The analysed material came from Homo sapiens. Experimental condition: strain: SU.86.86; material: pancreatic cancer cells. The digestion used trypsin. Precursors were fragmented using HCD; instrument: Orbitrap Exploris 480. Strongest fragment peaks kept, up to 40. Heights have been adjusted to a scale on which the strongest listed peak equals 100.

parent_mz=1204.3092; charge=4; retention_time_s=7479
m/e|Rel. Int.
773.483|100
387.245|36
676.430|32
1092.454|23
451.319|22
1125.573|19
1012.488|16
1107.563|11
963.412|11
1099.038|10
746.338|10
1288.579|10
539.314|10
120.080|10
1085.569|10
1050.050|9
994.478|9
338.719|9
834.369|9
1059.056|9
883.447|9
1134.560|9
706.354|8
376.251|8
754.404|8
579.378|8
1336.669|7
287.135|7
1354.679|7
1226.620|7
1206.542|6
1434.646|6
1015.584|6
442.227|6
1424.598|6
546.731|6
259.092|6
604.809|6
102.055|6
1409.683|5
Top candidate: (+304.21)-AYSQEEITQGFEETGDTLY(+79.97)APYST(+79.97)HFQLQNQPPQK(+304.21), unlikely or (+304.21)-AYSQEEITQGFEETGDTLY(+79.97)APYS(+79.97)THFQLQNQPPQK(+304.21), unlikely or (+304.21)-AYSQEEITQGFEETGDTLY(+79.97)APY(+79.97)STHFQLQNQPPQK(+304.21), unlikely or (+304.21)-AYSQEEITQGFEETGDT(+79.97)LYAPYST(+79.97)HFQLQNQPPQK(+304.21), unlikely
The fragments leave the site open.
Fragment annotation, taking the likeliest candidate: 102.06 -> imm E, 120.08 -> imm F, 259.09 -> EE internal, 287.14 -> TQG internal, 338.72 -> y3 2+, 376.25 -> b1, 387.25 -> y4 2+, 451.32 -> y1, 539.31 -> b2, 579.38 -> y2, 676.43 -> y3, 754.40 -> b4, 773.48 -> y4, 883.45 -> b5, 994.48 -> b6-H2O, 1012.49 -> b6, 1015.58 -> y6, 1050.05 -> y15-H3PO4 2+, 1085.57 -> y16-H3PO4 2+, 1099.04 -> y15 2+, 1107.56 -> b7-H2O, 1125.57 -> b7, 1134.56 -> y16 2+, 1226.62 -> b8, 1336.67 -> b9-H2O, 1354.68 -> b9